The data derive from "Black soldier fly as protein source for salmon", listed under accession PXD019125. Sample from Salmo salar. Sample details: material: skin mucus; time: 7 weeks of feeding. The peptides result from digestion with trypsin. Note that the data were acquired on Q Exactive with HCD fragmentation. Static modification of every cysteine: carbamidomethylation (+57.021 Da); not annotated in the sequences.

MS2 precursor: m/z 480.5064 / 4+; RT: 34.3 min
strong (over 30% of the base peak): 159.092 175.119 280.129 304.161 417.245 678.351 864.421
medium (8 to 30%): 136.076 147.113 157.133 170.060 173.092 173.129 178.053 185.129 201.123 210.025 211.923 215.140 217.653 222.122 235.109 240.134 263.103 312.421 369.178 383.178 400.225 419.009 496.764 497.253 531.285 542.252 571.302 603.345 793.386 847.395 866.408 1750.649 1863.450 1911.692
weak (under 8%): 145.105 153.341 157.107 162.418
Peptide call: LAEKELGWKADFNLER [0.99]
Modified residues: none
Elemental formula: C87H135N23O26
Theoretical neutral mass: 1917.9949 Da
Precursor error: +0.8 ppm
Bonds covered: 10 of 15
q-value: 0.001
From protein: UDP-glucose 4-epimerase (LOC106578183, A0ABM3EIX7)
Location: 324-339
Neutral mass: 1917.996 Da
Labelled peaks: y1 (175.12); y2 (304.16); y3 (417.25); y4 (531.29); y5 (678.35); y6 (793.39); y7 (864.42); y8++ (496.76); b2 (185.13); b5 (571.30); y1-H2O (157.11); y3-NH3 (400.23); y7-NH3 (847.40); a2 (157.13); int(DF-CO) (235.11); int(DF) (263.10); Imm-W (159.09)